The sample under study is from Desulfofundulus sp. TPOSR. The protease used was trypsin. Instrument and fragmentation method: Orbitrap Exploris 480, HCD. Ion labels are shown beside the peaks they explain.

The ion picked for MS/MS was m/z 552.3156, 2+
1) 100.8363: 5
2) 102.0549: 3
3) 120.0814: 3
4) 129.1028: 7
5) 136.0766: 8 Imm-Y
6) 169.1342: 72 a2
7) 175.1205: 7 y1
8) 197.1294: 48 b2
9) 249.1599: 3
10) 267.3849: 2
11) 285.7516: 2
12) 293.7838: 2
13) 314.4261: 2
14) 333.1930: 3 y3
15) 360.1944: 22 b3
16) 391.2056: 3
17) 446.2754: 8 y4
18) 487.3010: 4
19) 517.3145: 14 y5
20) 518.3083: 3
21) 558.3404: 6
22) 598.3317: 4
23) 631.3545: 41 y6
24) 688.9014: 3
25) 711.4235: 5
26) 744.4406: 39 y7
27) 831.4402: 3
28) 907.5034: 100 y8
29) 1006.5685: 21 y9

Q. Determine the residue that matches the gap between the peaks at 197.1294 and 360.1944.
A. A difference of 163.0650 is observed; it matches tyrosine (Y), residue mass 163.0633.

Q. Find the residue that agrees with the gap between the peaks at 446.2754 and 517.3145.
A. Gap: 71.0391 | Match: alanine (A) | Residue mass: 71.0371

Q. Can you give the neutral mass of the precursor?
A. With 1.00728 as the proton mass, (m/z − 1.00728) × 2 = 1102.617 Da.

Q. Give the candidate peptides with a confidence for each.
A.
1. PVYLNALTGR (near certain)

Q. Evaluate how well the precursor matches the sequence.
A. Error +2.9 ppm vs. calculated m/z 552.3140.

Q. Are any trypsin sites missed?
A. No missed sites.